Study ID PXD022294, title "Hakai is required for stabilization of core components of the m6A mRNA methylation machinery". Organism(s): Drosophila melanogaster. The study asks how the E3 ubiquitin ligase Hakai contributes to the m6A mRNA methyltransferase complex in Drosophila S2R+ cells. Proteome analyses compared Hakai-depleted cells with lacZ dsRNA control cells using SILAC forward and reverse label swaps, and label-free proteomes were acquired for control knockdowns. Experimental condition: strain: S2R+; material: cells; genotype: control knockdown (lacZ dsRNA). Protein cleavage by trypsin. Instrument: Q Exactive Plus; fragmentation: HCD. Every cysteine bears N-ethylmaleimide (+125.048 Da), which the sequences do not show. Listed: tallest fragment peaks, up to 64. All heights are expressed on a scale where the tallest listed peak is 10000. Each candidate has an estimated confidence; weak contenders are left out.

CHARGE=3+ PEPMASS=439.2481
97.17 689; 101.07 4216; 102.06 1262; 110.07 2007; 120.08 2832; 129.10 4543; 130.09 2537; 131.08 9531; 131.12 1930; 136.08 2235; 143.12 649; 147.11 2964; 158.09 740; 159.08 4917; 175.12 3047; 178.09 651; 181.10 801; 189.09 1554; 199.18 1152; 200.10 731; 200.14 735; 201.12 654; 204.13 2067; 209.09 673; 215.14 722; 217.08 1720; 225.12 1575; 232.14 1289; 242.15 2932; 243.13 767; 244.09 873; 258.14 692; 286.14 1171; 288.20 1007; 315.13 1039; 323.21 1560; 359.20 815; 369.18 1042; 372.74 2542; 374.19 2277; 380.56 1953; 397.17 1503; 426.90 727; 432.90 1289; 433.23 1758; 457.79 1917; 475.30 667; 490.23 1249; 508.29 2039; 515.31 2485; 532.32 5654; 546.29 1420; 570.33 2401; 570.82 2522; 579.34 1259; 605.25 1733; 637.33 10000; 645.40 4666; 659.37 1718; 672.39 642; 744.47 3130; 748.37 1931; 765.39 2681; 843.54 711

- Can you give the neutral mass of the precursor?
  1314.722 Da, obtained as 3 × (m/z − 1.00728).

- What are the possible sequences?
  SAQDAVVLGTAKR - high, 99%

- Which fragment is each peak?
  immonium Q (101.07) | a(2) (131.08) | y(1)-NH3 (158.09) | b(2) (159.08) | y(1) (175.12) | int. DAV (286.14) | int. AQD (315.13) | y(6)^2+ (323.21) | y(7)^2+ (372.74) | y(9)^2+ (457.79) | y(4) (475.30) | y(10)^2+ (515.31) | y(5) (532.32) | y(11)-H2O^2+ (570.33) | y(11)-NH3^2+ (570.82) | y(11)^2+ (579.34) | y(6) (645.40) | y(7) (744.47) | y(8) (843.54)

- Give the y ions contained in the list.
  y1, y4, y5, y6, y7, y8, y9, y10 and y11.

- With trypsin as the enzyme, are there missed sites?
  1, located after K12.

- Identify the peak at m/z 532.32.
  The annotation at m/z 532.32 is y(5), which stands for the last 5 residues (GTAKR), charge 1+.

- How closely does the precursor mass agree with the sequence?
  A theoretical m/z of 439.2491 puts the error at -2.3 ppm.